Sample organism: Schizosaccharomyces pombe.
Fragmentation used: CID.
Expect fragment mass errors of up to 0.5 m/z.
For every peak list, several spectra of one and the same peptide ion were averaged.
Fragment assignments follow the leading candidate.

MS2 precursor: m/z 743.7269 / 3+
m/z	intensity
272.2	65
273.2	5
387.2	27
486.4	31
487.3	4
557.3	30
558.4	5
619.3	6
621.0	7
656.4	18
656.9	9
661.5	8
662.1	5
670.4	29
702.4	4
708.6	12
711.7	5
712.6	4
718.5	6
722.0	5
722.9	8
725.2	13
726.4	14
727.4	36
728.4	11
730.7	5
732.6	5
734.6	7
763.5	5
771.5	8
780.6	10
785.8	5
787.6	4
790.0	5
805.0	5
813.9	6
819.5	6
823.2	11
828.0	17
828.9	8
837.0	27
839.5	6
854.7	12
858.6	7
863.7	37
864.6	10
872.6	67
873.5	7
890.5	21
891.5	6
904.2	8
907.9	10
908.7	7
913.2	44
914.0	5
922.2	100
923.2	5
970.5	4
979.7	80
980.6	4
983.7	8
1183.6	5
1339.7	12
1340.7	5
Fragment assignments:
272.2	y2 +PR
387.2	y3 +D
486.4	y4 +V
557.3	y5 +A
670.4	y6 +I
727.4	y7 +G
890.5	y8 +Y
763.5	b7
1183.6	b11
621.0	b12^2 +G
1339.7	b13 +V
780.6	b15^2 +YG
837.0	b16^2 +I
872.6	b17^2 +A
922.2	b18^2 +V
979.7	b19^2 +D
661.5	b13-H2O^2
771.5	b15-H2O^2
828.0	b16-H2O^2
863.7	b17-H2O^2
913.2	b18-H2O^2
970.5	b19-H2O^2
487.3	y4 isotope
558.4	y5 isotope
728.4	y7 isotope
891.5	y8 isotope
1340.7	b13 isotope
Leading candidate: NAIVHEVSSVFGVYGIAVDPR - confident
Elemental formula: C101H157N27O30
Cleavages seen: 10 of 20
Protein: DNA-directed RNA polymerase I subunit rpa1 (rpa1, P15398)
Position in protein: 1583-1603
Taxon: Schizosaccharomyces pombe
Order taken from the database: N1-V7, S8-F11, P20-R21